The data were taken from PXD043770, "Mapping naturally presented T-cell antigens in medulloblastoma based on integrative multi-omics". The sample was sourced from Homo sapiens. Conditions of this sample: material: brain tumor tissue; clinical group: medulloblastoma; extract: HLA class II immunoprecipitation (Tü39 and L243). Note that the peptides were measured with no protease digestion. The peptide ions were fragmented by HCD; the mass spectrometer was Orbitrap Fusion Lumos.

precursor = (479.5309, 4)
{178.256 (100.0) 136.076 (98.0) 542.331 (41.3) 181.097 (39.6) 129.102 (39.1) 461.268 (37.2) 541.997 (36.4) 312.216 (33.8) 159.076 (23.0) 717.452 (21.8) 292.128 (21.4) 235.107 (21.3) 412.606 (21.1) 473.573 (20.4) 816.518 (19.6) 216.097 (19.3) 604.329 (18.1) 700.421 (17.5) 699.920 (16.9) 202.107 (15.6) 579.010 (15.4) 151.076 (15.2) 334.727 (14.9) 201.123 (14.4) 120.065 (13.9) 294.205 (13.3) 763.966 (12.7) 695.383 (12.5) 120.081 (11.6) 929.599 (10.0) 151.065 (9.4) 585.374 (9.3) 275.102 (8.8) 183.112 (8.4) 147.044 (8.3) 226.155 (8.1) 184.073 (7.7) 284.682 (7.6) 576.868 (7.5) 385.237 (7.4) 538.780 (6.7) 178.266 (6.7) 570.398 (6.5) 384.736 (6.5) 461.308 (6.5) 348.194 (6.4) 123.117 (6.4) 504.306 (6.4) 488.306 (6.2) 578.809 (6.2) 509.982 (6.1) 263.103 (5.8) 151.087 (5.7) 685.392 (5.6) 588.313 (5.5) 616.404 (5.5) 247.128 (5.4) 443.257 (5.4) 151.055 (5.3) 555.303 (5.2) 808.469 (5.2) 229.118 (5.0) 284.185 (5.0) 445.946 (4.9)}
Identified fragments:
247.128  y2 +DL
488.306  y4 +KI
616.404  y5 +K
717.452  y6 +T
816.518  y7 +V
929.599  y8 +I
699.920  y13^2
763.966  y14^2 +K
541.997  y15^3 +P
292.128  b2 +YQ
229.118  y2-18
700.421  y6-17
275.102  b2-17
136.076  imm(Y)
542.331  y15^3 13C
Proposed sequence: YQPKGGQVQIVTKKIDL
Match confidence: confident, 99%
PTMs: none; Molecular formula: C87H147N23O25; Monoisotopic mass: 1914.0938 Da; Bonds covered: 9 of 16; Protein: Microtubule-associated protein 2 (MAP2, P11137); Observed mass: 1914.094 Da